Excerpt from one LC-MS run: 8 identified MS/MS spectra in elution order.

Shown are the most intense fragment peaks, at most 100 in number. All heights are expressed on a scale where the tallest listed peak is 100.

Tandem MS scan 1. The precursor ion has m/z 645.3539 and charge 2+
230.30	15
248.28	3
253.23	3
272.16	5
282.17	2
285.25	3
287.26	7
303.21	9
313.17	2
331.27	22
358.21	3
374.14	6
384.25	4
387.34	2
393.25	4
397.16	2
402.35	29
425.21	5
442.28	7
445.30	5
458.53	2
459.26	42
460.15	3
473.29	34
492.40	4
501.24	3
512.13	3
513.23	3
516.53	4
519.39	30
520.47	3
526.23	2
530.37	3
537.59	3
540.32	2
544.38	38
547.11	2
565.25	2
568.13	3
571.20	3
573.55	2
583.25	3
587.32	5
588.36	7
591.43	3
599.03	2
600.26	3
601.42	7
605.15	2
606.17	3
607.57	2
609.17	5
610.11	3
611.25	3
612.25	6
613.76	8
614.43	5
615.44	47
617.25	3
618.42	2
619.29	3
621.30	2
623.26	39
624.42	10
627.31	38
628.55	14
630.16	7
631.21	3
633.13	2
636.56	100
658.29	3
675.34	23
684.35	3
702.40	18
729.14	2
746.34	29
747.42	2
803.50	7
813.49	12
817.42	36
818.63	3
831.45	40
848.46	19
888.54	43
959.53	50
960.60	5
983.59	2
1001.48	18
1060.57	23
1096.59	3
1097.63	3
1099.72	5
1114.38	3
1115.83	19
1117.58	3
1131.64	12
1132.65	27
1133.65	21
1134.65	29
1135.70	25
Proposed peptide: [+229.1629]-TAAAASEK[+42.0106]NR
Assignment confidence: 0.99
Lower-ranked matches: -
Modifications: a TMT 6/10/11-plex tag on the N-terminus and acetylation on K8 | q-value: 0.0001 | Organism: Homo sapiens
Matched peaks:
- 272.16: y2-17
- 303.21: a1
- 331.27: b1
- 384.25: b2-18
- 402.35: b2
- 442.28: y3-17
- 445.30: a3
- 459.26: y3
- 460.15: y3 13C
- 473.29: b3
- 526.23: b4-18
- 544.38: b4
- 588.36: y4
- 615.44: b5
- 636.56: parent-18^2+
- 658.29: y5-17
- 675.34: y5
- 684.35: b6-18
- 702.40: b6
- 746.34: y6
- 747.42: y6 13C
- 803.50: a7
- 813.49: b7-18
- 817.42: y7
- 831.45: b7
- 888.54: y8
- 959.53: y9
- 960.60: y9 13C
- 983.59: b8-18
- 1001.48: b8

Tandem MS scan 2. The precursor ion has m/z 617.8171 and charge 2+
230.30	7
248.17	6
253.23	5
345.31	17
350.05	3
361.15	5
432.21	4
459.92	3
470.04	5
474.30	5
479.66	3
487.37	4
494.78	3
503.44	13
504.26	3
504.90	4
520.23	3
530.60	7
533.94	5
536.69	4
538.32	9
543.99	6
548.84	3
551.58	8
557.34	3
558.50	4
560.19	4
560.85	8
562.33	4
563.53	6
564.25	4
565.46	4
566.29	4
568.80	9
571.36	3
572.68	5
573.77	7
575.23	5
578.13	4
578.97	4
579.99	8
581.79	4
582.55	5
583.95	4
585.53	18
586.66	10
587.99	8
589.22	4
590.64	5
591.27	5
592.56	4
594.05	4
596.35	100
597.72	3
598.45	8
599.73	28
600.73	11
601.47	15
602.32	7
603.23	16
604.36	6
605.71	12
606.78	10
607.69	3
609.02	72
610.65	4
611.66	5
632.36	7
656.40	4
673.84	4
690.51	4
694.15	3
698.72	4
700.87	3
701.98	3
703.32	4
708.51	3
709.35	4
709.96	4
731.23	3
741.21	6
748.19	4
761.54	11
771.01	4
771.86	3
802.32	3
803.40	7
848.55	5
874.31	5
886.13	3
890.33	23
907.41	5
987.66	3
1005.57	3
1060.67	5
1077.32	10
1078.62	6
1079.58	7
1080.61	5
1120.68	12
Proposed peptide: [+229.1629]-MAAEEEK[+42.0106]R
Assignment confidence: 0.99
Lower-ranked matches: -
Modifications: a TMT 6/10/11-plex tag on the N-terminus and acetylation on K7 | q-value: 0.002 | Organism: Homo sapiens
Matched peaks:
- 345.31: y2
- 361.15: b1
- 432.21: b2
- 474.30: y3
- 503.44: b3
- 504.26: b3 13C
- 603.23: y4
- 609.02: parent-18^2+
- 632.36: b4
- 761.54: b5
- 803.40: y6
- 890.33: b6
- 1060.67: b7

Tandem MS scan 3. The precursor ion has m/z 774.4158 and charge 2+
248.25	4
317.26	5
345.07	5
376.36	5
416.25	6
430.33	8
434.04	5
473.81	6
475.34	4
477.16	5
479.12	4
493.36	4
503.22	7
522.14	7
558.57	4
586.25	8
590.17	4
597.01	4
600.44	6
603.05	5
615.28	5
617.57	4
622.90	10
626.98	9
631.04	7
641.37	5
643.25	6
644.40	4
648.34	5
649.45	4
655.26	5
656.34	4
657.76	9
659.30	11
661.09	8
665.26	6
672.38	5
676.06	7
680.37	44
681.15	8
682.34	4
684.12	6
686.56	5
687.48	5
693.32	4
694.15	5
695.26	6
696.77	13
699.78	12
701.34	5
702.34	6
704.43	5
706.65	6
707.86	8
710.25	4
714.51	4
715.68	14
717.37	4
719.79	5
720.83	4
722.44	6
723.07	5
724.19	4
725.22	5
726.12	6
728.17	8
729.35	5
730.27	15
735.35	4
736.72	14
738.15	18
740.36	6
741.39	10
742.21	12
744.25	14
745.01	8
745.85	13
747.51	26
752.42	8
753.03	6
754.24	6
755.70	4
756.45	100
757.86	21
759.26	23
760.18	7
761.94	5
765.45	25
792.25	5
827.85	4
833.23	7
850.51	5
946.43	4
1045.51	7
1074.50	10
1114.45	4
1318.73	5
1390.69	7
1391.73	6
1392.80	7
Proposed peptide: [+229.1629]-GSESGGEK[+42.0106]AISVR
Assignment confidence: 0.90
Lower-ranked matches: -
Modifications: a TMT 6/10/11-plex tag on the N-terminus and acetylation on K8 | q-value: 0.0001 | Organism: Homo sapiens
Matched peaks:
- 475.34: a3
- 503.22: b3
- 590.17: b4
- 704.43: b6
- 715.68: y6
- 765.45: parent-18^2+
- 1045.51: y10
- 1074.50: b9

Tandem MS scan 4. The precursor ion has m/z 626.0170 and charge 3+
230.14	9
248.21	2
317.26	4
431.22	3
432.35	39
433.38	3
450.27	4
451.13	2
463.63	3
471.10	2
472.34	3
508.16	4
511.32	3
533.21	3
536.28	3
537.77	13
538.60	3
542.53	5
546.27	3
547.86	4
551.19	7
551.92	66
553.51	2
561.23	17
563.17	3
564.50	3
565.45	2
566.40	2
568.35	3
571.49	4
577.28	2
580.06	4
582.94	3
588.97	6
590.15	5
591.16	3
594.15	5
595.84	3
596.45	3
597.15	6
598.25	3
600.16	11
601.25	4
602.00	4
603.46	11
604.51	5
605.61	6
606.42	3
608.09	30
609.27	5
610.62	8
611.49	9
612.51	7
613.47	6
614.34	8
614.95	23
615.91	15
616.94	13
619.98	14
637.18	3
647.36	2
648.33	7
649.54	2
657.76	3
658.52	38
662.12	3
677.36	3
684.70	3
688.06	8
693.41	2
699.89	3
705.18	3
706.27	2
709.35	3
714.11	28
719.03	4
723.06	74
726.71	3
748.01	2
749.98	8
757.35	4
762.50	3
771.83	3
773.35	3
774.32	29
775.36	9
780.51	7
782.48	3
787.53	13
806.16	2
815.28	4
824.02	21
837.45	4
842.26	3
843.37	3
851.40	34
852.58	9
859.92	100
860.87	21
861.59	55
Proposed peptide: [+229.1629]-SDESPK[+229.1629]PGK[+42.0106]FQR
Assignment confidence: 0.99
Lower-ranked matches: -
Modifications: a TMT 6/10/11-plex tag on the N-terminus, a TMT 6/10/11-plex tag on K6 and acetylation on K9 | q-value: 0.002 | Organism: Homo sapiens
Matched peaks:
- 432.35: b2 or y3-18
- 450.27: y3
- 551.92: b6^2+
- 561.23: b3
- 600.16: b7^2+
- 614.95: y8^2+
- 648.33: b4
- 658.52: y9^2+
- 677.36: y5
- 714.11: b9^2+ or y10-18^2+
- 723.06: y10^2+
- 774.32: y6
- 775.36: y6 13C
- 787.53: b10^2+
- 851.40: b11^2+

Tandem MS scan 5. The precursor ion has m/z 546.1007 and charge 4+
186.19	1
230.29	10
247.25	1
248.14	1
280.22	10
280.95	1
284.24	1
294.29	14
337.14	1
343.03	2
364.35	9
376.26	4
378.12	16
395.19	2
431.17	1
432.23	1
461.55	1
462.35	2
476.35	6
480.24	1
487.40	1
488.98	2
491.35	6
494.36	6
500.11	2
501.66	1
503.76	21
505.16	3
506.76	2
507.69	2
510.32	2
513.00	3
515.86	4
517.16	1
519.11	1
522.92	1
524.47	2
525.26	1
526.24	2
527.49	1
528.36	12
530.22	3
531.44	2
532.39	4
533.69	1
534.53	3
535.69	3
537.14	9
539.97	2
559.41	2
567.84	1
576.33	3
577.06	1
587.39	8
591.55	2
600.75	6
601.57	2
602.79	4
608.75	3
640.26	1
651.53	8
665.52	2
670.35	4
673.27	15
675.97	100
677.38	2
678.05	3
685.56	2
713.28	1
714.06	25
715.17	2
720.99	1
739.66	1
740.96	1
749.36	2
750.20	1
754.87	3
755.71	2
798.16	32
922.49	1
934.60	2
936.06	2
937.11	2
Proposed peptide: [+229.1629]-K[+229.1629]PAPEK[+42.0106]K[+229.1629]PAEK[+229.1629]
Assignment confidence: 0.99
Lower-ranked matches: -
Modifications: a TMT 6/10/11-plex tag on the N-terminus, a TMT 6/10/11-plex tag on K1, acetylation on K6, a TMT 6/10/11-plex tag on K7 and a TMT 6/10/11-plex tag on K11 | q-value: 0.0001 | Organism: Homo sapiens
Matched peaks:
- 294.29: b1^2+
- 376.26: y1
- 378.12: b3^2+
- 491.35: b5^2+
- 503.76: b7^3+
- 505.16: y2
- 515.86: y5^2+
- 587.39: b1
- 673.27: y4
- 714.06: y8^2+
- 754.87: b7^2+
- 798.16: y10^2+

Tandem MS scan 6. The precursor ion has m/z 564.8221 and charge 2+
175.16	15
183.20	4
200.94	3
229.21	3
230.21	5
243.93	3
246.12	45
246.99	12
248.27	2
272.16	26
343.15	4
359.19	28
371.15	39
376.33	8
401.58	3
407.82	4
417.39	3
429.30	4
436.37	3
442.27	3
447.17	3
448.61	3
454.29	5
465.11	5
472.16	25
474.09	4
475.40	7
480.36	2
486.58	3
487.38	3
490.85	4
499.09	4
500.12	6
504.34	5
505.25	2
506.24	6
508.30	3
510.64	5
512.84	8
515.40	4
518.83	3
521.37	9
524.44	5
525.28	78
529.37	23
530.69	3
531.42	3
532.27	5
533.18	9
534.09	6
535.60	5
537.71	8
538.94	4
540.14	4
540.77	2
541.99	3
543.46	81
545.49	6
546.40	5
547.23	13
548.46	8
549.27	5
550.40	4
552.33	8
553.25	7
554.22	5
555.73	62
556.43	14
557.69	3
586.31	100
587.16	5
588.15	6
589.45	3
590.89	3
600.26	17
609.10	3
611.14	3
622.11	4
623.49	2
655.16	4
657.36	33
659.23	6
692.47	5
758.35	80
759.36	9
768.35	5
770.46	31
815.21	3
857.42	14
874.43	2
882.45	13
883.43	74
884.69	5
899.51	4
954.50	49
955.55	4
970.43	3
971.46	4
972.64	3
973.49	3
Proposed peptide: [+42.0106]-SAAVTAGK[+42.0106]LAR
Assignment confidence: 0.99
Lower-ranked matches: -
Modifications: acetylation on the N-terminus and acetylation on K8 | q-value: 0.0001 | Organism: Homo sapiens
Matched peaks:
- 175.16: y1
- 246.12: y2
- 272.16: b3
- 343.15: a4
- 359.19: y3
- 371.15: b4
- 454.29: b5-18
- 472.16: b5
- 525.28: b6-18
- 529.37: y4
- 555.73: parent-18^2+
- 586.31: y5
- 587.16: y5 13C
- 600.26: b7
- 657.36: y6
- 758.35: y7
- 759.36: y7 13C
- 770.46: b8
- 857.42: y8
- 883.43: b9
- 954.50: b10
- 955.55: b10 13C

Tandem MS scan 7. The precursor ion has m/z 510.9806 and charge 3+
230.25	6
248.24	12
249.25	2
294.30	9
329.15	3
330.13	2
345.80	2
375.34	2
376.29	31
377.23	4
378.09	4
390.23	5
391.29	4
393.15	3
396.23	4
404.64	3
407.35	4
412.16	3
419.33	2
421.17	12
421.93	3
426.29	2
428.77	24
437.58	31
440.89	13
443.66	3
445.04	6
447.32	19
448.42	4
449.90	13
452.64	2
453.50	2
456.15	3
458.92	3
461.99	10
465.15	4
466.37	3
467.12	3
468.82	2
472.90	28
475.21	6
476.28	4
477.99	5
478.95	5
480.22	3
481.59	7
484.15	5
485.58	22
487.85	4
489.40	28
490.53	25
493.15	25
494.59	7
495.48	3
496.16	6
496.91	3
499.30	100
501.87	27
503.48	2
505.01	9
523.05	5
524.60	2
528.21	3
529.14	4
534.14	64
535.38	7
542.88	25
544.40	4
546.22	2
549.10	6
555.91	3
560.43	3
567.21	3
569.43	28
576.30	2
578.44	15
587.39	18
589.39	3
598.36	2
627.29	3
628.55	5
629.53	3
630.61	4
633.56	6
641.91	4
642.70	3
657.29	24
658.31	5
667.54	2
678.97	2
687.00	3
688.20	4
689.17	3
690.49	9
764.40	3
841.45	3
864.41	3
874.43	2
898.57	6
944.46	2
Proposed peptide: [+229.1629]-SGK[+42.0106]LPSGVSAK[+229.1629]
Assignment confidence: 0.99
Lower-ranked matches: -
Modifications: a TMT 6/10/11-plex tag on the N-terminus, acetylation on K3 and a TMT 6/10/11-plex tag on K11 | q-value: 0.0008 | Organism: Homo sapiens
Matched peaks:
- 376.29: y1
- 377.23: y1 13C
- 421.17: b6^2+
- 428.77: y7-18^2+
- 437.58: y7^2+
- 440.89: b7-18^2+
- 447.32: y2
- 448.42: y2 13C
- 449.90: b7^2+
- 499.30: b8^2+
- 505.01: parent-18^3+
- 542.88: b9^2+
- 544.40: b3
- 569.43: b10-18^2+
- 578.44: b10^2+
- 657.29: b4
- 658.31: b4 13C
- 690.49: y5
- 841.45: b6
- 874.43: y7
- 898.57: b7

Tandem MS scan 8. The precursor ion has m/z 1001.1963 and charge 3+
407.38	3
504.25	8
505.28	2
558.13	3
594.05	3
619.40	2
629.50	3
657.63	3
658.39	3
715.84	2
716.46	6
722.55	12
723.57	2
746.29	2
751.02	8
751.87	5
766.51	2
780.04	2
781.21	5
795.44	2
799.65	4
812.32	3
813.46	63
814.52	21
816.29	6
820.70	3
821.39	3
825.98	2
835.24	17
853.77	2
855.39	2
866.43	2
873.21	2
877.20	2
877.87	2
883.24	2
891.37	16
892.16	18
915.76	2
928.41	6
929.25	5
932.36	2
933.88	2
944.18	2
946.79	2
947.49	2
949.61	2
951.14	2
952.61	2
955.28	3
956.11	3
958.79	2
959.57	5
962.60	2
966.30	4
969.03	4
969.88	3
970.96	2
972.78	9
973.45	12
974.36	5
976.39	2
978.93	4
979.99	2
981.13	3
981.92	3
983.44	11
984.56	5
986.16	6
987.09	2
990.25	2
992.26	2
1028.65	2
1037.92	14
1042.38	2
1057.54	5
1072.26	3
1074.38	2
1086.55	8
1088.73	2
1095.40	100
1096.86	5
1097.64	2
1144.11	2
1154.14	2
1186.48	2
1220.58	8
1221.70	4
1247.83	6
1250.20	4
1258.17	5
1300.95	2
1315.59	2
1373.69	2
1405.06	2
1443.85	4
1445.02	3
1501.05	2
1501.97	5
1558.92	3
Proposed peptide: [+229.1629]-K[+229.1629]NDK[+42.0106]EAAGEGPALYEDPPDQK[+229.1629]
Assignment confidence: 0.99
Lower-ranked matches: -
Modifications: a TMT 6/10/11-plex tag on the N-terminus, a TMT 6/10/11-plex tag on K1, acetylation on K4 and a TMT 6/10/11-plex tag on K21 | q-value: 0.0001 | Organism: Homo sapiens
Matched peaks:
- 504.25: y2
- 505.28: y2 13C
- 619.40: y3
- 716.46: y4
- 722.55: b9^2+
- 751.02: b10^2+
- 780.04: y12^2+
- 813.46: y5
- 814.52: y5 13C
- 835.24: b12^2+
- 891.37: b13^2+
- 928.41: y6
- 929.25: y6 13C
- 973.45: b14^2+
- 1037.92: b15^2+
- 1057.54: y7
- 1095.40: b16^2+
- 1220.58: y8
- 1221.70: y8 13C
- 1443.85: b9
- 1445.02: b9 13C
- 1558.92: y12

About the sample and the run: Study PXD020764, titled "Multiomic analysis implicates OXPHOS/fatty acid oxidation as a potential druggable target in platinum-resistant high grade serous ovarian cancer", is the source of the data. Sample from Homo sapiens. Paired high grade serous ovarian cancer cell lines taken from three patients before and after acquiring platinum resistance were treated with carboplatin (8 and 24 hours) or vehicle, in biological triplicate, and profiled by multiomics to find pathways linked to resistance. These runs are the acetylome of the cell lines, multiplexed as six TMT-10plex groups, each with a pooled bridge channel. Cell lysates digested, acetyl-lysine peptides enriched with an antibody, TMT-10plex labelled with a pooled bridge channel, analysed by LC-MS/MS on an Orbitrap Fusion. Peptides were generated by digestion with trypsin. The measurements used Orbitrap Fusion as the mass spectrometer and CID for fragmentation. Fragment masses are of low resolution, good to about 0.5 m/z.